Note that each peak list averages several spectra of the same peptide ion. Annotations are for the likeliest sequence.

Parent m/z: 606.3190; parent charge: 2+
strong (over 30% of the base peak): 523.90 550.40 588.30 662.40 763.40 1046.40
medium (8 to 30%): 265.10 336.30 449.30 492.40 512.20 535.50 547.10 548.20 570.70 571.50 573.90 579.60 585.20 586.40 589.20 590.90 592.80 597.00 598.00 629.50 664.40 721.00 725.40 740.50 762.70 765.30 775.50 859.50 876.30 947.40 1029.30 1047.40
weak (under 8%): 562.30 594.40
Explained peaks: 265.10 [y2] | 336.30 [y3] | 449.30 [y4] | 548.20 [y5] | 550.40 [b5] | 662.40 [y6] | 664.40 [b6] | 763.40 [b7] | 775.50 [y7] | 859.50 [b8-NH3] | 876.30 [b8] | 947.40 [b9] | 1046.40 [b10] | 1047.40 [b10 iso1]
Sequence: AYSDLNVLAVF
Est. probability: 99%
Also possible: none found
Chemical formula: C57H86N12O17
Source protein: Probable phosphoadenosine phosphosulfate reductase (met16, Q10270)
Species: Schizosaccharomyces pombe

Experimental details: The sample material stems from Schizosaccharomyces pombe. Peptides were fragmented with CID. Fragments were measured at unit resolution, so match them within 0.5 m/z.